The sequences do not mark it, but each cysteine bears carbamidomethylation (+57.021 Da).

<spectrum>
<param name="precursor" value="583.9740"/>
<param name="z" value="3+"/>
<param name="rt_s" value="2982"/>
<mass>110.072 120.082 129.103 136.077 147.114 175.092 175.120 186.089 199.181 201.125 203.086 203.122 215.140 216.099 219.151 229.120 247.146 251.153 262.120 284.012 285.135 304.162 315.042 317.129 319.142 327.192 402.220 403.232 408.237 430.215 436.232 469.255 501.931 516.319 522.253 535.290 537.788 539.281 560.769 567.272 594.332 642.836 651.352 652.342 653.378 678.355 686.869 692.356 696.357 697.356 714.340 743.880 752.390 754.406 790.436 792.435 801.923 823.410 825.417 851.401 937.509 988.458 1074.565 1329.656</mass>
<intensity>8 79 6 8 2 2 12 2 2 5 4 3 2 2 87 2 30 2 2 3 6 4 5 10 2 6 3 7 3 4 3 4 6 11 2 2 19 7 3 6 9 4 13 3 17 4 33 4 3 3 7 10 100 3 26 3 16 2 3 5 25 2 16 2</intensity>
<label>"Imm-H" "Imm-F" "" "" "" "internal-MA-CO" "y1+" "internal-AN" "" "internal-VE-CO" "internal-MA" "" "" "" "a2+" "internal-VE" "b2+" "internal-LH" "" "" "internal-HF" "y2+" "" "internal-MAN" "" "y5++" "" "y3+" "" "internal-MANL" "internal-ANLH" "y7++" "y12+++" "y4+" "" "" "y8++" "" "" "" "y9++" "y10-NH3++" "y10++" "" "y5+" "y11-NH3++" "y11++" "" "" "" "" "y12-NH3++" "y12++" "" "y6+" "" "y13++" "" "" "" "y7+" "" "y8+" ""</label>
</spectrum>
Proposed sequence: FVMANLHFHHLVER (near certain)
Modifications: none
Formula: C81H120N24O18S
Calculated mass: 1748.8933 Da
Bond coverage: 13 of 13
Measured neutral mass: 1748.900 Da
Order taken from the database: none

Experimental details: In terms of species, the sample is from Homo sapiens. Dissociation method: HCD.